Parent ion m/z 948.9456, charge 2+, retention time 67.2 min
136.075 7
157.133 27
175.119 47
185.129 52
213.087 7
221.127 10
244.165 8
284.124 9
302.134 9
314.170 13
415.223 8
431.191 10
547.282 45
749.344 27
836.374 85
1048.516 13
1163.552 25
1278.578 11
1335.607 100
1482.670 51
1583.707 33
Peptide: IAETFGDDVISSDGSLDR - 0.99
Molecular formula: C79H125N21O33 | Matched intensity: 93% | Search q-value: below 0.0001 | Precursor neutral mass: 1895.877 Da | Residues the ladder does not order: I1-A2, V9-I10, S12-D13, G14-D17
Fragment annotation: 157.133: a2, 175.119: y1, 185.129: b2, 284.124: int AET-H2O, 302.134: int AET, 314.170: b3, 415.223: b4, 547.282: y5, 749.344: y7, 836.374: y8, 1048.516: y10, 1163.552: y11, 1278.578: y12, 1335.607: y13, 1482.670: y14, 1583.707: y15

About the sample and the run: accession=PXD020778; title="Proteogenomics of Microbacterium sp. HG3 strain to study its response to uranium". Sample organism: Microbacterium sp. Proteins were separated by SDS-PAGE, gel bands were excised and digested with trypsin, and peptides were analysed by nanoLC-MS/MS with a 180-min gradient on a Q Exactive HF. The protease here was trypsin. The mass spectrometer was Q Exactive HF.